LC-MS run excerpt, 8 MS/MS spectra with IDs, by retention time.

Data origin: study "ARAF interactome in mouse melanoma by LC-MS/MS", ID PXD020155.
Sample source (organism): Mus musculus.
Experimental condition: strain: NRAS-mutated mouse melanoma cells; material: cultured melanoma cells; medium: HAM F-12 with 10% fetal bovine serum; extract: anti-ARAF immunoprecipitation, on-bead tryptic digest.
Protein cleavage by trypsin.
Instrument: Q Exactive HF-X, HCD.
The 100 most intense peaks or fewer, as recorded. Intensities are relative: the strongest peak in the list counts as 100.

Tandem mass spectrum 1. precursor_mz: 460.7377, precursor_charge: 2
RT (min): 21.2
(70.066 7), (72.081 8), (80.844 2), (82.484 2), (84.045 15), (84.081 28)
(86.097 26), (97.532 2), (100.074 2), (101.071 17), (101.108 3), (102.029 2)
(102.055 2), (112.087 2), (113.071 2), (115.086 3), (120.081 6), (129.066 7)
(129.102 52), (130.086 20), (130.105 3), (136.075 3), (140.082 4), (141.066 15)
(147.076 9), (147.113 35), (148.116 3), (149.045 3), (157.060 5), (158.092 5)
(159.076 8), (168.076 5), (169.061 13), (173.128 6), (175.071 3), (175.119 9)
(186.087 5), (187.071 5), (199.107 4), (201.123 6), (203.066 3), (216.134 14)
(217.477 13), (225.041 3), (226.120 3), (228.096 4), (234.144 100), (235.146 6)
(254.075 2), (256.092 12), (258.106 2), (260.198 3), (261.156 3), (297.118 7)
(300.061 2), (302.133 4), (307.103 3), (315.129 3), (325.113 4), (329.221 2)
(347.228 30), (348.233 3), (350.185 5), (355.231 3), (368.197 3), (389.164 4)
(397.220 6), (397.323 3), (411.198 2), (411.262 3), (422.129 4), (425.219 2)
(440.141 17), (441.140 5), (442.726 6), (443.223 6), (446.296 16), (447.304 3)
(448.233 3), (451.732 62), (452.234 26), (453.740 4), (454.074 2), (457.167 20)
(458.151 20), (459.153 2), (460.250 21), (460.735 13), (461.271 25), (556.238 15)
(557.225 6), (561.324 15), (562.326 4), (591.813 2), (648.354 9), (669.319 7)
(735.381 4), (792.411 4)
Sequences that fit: {"QGSSDVISK": 0.99}
Backbone bonds with an ion: 8 of 8; Species: Mus musculus
Marked peaks: 72.081 V immonium, 84.045 Q-NH3 immonium, 84.081 K-NH3 immonium, 86.097 L/I immonium, 101.071 a1, 101.108 K immonium, 129.102 y1-H2O, 130.086 y1-NH3, 130.105 y1-H2O 13C, 147.076 int. SS-CO, 147.113 y1, 148.116 y1 13C, 157.060 int. SS-H2O, 158.092 a2, 168.076 b2-H2O, 169.061 b2-NH3, 173.128 int. IS-CO, 175.071 int. SS, 186.087 b2, 201.123 int. IS, 203.066 int. SD, 216.134 y2-H2O, 234.144 y2, 235.146 y2 13C, 256.092 b3-NH3, 302.133 int. SDV, 329.221 y3-H2O, 347.228 y3, 348.233 y3 13C, 368.197 y7++, 389.164 int. SSDV, 446.296 y4, 447.304 y4 13C, 451.732 p-H2O++, 452.234 p-H2O++ 13C, 457.167 b5-H2O, 458.151 b5-NH3, 459.153 b5-NH3 13C, 460.735 p++, 556.238 b6-H2O, 561.324 y5, 562.326 y5 13C, 648.354 y6, 669.319 b7-H2O, 735.381 y7, 792.411 y8

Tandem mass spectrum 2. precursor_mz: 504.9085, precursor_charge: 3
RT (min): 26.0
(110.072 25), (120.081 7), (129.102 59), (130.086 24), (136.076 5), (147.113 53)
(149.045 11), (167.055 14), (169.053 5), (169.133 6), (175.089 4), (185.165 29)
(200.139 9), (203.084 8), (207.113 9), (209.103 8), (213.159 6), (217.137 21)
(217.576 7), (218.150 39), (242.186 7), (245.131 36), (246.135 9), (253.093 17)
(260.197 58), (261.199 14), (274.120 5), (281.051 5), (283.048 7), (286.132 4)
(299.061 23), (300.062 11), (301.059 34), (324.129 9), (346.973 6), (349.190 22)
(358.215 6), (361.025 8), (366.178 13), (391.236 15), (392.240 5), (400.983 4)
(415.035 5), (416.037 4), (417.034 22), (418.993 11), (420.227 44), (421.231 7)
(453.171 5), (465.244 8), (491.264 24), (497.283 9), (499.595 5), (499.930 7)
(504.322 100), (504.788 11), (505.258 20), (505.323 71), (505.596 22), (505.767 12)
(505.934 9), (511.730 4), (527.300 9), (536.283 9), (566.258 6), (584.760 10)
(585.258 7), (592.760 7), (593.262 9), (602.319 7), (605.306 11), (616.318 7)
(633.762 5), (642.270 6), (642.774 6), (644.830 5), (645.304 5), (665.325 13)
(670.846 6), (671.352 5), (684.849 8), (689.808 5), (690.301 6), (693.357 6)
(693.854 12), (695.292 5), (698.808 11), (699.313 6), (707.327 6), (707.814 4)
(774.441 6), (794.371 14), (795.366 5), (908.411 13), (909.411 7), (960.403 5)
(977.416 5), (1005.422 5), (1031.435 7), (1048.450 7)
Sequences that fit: {"VLDHAEENNAAMAK": 0.99}
Backbone bonds with an ion: 12 of 13; Species: Mus musculus
Marked peaks: 110.072 H immonium, 129.102 y1-H2O, 130.086 y1-NH3, 147.113 y1, 185.165 a2, 200.139 y2-H2O, 213.159 b2, 218.150 y2, 274.120 int. AAM, 324.129 int. DHA, 349.190 y3, 366.178 int. LDH, 420.227 y4, 421.231 y4 13C, 453.171 int. DHAE, 465.244 b4, 491.264 y5, 511.730 b9++, 536.283 b5, 584.760 y11-NH3++, 585.258 y11-NH3++ 13C, 605.306 y6, 642.270 y12-NH3++, 642.774 y12-NH3++ 13C, 665.325 b6, 698.808 y13-NH3++, 699.313 y13-NH3++ 13C, 707.327 y13++, 794.371 b7, 908.411 b8, 909.411 b8 13C, 960.403 y9-NH3, 1005.422 b9-NH3

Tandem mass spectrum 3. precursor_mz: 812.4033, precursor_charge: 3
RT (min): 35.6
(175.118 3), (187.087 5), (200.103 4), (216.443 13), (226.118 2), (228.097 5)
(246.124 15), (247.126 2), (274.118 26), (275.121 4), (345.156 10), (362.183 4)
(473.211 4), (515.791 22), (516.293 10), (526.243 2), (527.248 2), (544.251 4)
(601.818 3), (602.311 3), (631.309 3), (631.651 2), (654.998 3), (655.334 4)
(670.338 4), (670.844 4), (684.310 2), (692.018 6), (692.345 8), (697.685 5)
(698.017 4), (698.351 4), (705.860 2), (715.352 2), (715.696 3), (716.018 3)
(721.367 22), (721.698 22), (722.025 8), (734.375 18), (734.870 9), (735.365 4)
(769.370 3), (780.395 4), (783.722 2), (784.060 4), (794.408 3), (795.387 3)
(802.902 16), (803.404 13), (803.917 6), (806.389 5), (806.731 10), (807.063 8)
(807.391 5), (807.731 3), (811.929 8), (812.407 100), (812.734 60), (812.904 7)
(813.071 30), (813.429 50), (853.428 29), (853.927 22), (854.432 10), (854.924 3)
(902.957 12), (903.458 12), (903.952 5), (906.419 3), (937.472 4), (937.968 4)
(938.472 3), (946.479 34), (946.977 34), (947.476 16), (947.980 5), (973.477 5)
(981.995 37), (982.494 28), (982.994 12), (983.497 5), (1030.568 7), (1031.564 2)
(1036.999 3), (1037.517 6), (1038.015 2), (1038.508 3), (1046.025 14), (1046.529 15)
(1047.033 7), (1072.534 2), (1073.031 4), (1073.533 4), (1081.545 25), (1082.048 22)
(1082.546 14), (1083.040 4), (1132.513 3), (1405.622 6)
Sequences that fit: {"SWAQASVTHGAHGDGGRASNLLSR": 0.99}
Backbone bonds with an ion: 13 of 23; Species: Mus musculus
Marked peaks: 175.118 y1, 200.103 int. AQ, 246.124 a2, 247.126 a2 13C, 274.118 b2, 275.121 b2 13C, 345.156 b3, 473.211 b4, 515.791 y10++, 516.293 y10++ 13C, 526.243 b5-H2O, 544.251 b5, 601.818 y12++, 670.338 y13++, 670.844 y13++ 13C, 697.685 y21+++, 698.017 y21+++ 13C, 698.351 y21+++ 13C2, 705.860 y14++, 721.367 y22+++, 721.698 y22+++ 13C, 734.375 y15++, 802.902 y16++, 803.404 y16++ 13C, 806.389 p-H2O+++, 806.731 p-NH3+++, 807.063 p-NH3+++ 13C, 807.391 p-NH3+++ 13C2, 807.731 p-NH3+++ 13C3, 812.407 p+++, 853.428 y17++, 853.927 y17++ 13C, 854.432 y17++ 13C2, 902.957 y18++, 903.458 y18++ 13C, 903.952 y18++ 13C2, 937.472 y19-H2O++, 937.968 y19-H2O++ 13C, 938.472 y19-H2O++ 13C2, 946.479 y19++, 946.977 y19++ 13C, 947.476 y19++ 13C2, 947.980 y19++ 13C3, 973.477 y20-NH3++, 981.995 y20++, 982.494 y20++ 13C, 982.994 y20++ 13C2, 983.497 y20++ 13C3, 1030.568 y10, 1031.564 y10 13C, 1037.517 y21-NH3++, 1038.015 y21-NH3++ 13C, 1038.508 y21-NH3++ 13C2, 1046.025 y21++, 1046.529 y21++ 13C, 1047.033 y21++ 13C2, 1072.534 y22-H2O++, 1073.031 y22-NH3++, 1073.533 y22-NH3++ 13C, 1081.545 y22++, 1082.048 y22++ 13C, 1082.546 y22++ 13C2, 1083.040 y22++ 13C3, 1405.622 b14

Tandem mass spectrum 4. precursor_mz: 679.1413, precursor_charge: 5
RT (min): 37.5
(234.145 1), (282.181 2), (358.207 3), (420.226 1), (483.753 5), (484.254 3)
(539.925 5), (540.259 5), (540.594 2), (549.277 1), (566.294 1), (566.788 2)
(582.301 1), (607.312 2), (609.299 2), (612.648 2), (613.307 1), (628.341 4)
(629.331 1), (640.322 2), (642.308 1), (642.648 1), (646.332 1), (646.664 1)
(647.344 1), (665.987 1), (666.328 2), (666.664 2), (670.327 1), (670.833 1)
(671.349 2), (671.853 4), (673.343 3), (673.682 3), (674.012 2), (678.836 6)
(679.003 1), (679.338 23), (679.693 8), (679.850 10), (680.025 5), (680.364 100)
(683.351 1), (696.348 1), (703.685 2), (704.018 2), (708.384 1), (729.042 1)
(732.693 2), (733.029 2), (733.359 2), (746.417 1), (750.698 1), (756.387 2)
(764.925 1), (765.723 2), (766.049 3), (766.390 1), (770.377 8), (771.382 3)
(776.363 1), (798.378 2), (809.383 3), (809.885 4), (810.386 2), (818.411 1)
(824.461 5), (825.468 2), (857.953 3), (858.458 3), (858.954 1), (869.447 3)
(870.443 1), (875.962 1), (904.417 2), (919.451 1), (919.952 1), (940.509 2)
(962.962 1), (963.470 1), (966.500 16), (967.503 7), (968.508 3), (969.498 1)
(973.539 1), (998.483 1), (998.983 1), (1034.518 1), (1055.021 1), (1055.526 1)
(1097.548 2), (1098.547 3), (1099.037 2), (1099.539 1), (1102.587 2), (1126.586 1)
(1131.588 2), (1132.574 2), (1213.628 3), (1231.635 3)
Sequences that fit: {"VSLASPNRGPPGAHGTAHQVTMQMPVSTSHPNK": 0.90}
Backbone bonds with an ion: 10 of 32; Species: Mus musculus
Marked peaks: 282.181 b3-H2O, 358.207 y3, 483.753 y9++, 484.254 y9++ 13C, 549.277 y10++, 582.301 y5, 609.299 int. PVSTSH, 612.648 b19+++, 613.307 y11++, 671.349 b14++, 683.351 y6, 765.723 b23+++, 770.377 y7, 771.382 y7 13C, 809.383 b24+++, 869.447 y8, 870.443 y8 13C, 966.500 y9, 967.503 y9 13C, 968.508 y9 13C2, 1097.548 y10, 1098.547 y10 13C

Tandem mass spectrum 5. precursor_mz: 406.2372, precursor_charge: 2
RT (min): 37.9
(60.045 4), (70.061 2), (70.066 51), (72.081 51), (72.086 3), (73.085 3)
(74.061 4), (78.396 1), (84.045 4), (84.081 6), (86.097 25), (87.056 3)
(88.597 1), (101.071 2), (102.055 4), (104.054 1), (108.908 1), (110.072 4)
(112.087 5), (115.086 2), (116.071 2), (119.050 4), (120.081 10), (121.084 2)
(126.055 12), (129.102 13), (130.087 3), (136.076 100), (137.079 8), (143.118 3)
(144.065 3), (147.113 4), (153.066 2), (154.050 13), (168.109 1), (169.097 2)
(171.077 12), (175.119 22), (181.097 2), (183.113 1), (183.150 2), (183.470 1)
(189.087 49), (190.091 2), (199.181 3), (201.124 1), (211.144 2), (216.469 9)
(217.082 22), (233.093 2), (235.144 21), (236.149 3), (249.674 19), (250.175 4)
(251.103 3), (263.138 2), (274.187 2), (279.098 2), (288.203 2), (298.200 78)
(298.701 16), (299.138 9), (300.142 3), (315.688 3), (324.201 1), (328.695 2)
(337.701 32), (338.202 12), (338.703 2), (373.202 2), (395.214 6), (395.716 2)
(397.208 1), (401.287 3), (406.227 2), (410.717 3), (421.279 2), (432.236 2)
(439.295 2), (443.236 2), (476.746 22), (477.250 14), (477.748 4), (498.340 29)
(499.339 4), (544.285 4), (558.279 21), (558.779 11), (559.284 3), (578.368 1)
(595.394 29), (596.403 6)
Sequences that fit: {"SEPPLLR": 0.99}
Backbone bonds with an ion: 5 of 6; Species: Mus musculus
Marked peaks: 60.045 a1, 70.066 P immonium, 84.045 E-H2O immonium, 86.097 L/I immonium, 102.055 E immonium, 112.087 R-NH3 immonium, 175.119 y1, 183.150 int. PL-CO, 189.087 a2, 190.091 a2 13C, 211.144 int. PL, 217.082 b2, 249.674 y4++, 250.175 y4++ 13C, 288.203 y2, 298.200 y5++, 298.701 y5++ 13C, 401.287 y3, 421.279 int. PPLL, 498.340 y4, 499.339 y4 13C, 578.368 y5-NH3, 595.394 y5

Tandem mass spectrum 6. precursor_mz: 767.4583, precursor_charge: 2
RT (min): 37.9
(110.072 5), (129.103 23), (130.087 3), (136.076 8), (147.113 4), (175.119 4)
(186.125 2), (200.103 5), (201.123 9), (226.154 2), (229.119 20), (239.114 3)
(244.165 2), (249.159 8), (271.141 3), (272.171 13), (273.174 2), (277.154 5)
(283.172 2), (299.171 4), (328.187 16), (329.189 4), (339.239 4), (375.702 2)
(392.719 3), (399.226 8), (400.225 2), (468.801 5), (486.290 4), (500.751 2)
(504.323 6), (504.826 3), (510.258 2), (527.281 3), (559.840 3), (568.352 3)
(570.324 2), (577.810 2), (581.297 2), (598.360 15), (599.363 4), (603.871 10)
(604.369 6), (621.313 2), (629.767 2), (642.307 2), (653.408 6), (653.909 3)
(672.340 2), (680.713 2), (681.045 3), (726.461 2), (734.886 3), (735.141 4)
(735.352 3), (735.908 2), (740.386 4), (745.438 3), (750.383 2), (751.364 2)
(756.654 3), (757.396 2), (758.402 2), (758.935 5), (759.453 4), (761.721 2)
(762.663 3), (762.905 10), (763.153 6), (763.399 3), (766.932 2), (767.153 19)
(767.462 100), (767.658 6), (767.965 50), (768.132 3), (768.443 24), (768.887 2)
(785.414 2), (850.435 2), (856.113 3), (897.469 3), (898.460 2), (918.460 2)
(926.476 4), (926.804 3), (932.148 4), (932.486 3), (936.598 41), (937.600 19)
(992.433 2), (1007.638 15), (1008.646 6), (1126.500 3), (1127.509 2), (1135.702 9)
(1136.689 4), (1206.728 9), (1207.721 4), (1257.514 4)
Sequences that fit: {"DLVAQAPLKPKTPR": 0.99}
Backbone bonds with an ion: 9 of 13; Species: Mus musculus
Marked peaks: 175.119 y1, 200.103 int. AQ, 201.123 a2, 226.154 int. KP, 229.119 b2, 271.141 int. AQA, 272.171 y2, 273.174 y2 13C, 299.171 int. VAQ, 328.187 b3, 329.189 b3 13C, 339.239 int. PLK, 399.226 b4, 400.225 b4 13C, 468.801 y8++, 504.323 y9++, 504.826 y9++ 13C, 510.258 b5-NH3, 527.281 b5, 559.840 y10-NH3++, 568.352 y10++, 581.297 b6-NH3, 598.360 y5, 599.363 y5 13C, 603.871 y11++, 604.369 y11++ 13C, 653.408 y12++, 653.909 y12++ 13C, 726.461 y6, 767.462 p++, 767.965 p++ 13C, 936.598 y8, 937.600 y8 13C, 1007.638 y9, 1008.646 y9 13C, 1135.702 y10, 1206.728 y11

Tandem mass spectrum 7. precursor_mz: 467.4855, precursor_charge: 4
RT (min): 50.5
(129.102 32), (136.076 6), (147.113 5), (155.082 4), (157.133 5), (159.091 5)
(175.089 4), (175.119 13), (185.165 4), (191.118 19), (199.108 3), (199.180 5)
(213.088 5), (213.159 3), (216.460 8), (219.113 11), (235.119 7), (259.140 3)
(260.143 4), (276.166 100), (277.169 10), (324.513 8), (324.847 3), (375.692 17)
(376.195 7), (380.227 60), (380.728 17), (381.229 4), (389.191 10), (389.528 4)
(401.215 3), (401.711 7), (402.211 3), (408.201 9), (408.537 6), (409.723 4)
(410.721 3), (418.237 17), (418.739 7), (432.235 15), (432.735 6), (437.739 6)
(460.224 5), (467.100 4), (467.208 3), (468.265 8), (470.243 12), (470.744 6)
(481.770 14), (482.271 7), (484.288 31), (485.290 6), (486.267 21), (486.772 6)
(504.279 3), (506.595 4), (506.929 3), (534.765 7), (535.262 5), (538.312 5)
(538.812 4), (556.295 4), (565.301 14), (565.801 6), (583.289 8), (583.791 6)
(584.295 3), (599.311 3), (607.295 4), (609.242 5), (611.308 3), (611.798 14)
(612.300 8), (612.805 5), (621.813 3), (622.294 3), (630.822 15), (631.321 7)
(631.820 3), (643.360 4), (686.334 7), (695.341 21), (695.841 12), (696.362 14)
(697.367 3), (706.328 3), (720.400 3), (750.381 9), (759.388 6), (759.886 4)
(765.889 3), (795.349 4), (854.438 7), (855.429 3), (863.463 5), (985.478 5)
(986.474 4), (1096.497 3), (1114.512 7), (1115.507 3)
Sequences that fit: {"FAMKEMGTPDVRIDTR": 0.99}
Backbone bonds with an ion: 12 of 15; Species: Mus musculus
Marked peaks: 175.119 y1, 191.118 a2, 199.108 int. TP, 213.088 int. PD, 219.113 b2, 259.140 y2-NH3, 260.143 int. MK, 276.166 y2, 277.169 y2 13C, 324.513 y8+++, 324.847 y8+++ 13C, 380.227 y6++, 380.728 y6++ 13C, 381.229 y6++ 13C2, 437.739 y7++, 460.224 int. AMKE, 484.288 int. DVRI, 485.290 int. DVRI 13C, 486.267 y8++, 486.772 y8++ 13C, 504.279 y4, 506.595 y13+++, 506.929 y13+++ 13C, 556.295 y10-H2O++, 565.301 y10++, 565.801 y10++ 13C, 607.295 b5, 621.813 y11-H2O++, 630.822 y11++, 631.321 y11++ 13C, 631.820 y11++ 13C2, 686.334 y12-H2O++, 695.341 y12++, 695.841 y12++ 13C, 696.362 int. PDVRID, 697.367 int. PDVRID 13C, 750.381 y13-H2O++, 759.388 y13++, 759.886 y13++ 13C, 795.349 b7

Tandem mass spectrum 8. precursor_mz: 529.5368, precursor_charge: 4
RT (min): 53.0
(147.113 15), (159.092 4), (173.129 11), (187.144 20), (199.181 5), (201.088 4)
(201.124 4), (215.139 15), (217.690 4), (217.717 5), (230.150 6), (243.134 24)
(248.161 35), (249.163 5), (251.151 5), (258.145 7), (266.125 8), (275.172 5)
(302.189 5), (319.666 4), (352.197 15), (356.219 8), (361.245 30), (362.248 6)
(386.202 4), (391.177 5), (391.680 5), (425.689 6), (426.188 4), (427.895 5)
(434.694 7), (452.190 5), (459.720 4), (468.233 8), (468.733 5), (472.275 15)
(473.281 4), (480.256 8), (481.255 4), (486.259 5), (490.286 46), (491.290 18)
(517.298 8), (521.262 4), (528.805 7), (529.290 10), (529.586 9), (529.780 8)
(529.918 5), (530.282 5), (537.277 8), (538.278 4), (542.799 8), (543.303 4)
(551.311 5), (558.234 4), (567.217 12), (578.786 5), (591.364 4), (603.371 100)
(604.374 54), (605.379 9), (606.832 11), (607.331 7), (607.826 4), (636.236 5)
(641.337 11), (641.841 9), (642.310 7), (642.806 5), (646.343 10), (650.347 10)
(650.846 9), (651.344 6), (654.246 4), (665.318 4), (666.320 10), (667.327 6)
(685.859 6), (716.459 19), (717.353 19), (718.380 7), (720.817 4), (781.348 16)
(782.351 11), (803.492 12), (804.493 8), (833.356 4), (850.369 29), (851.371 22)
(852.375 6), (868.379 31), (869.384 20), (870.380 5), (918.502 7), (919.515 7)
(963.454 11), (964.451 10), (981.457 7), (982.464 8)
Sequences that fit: {"KLNAMERQLQSVAELEQK": 0.90}
Backbone bonds with an ion: 8 of 17; Species: Mus musculus
Marked peaks: 147.113 y1, 258.145 y2-NH3, 275.172 y2, 386.202 y3-H2O, 486.259 b8++, 517.298 y4, 542.799 b9++, 543.303 b9++ 13C, 606.832 b10++, 607.331 b10++ 13C, 641.337 b11-H2O++, 641.841 b11-H2O++ 13C, 646.343 y5, 650.347 b11++, 650.846 b11++ 13C, 651.344 b11++ 13C2
Further peaks fit a co-eluting peptide: TLHQGEDSLLELTK, charge 3, m/z 528.61; its peaks: 215.139 b2, 248.161 y2, 352.197 b3, 361.245 y3, 480.256 b4, 490.286 y4, 537.277 b5, 603.371 y5, 666.320 b6, 716.459 y6, 781.348 b7, 803.492 y7, 868.379 b8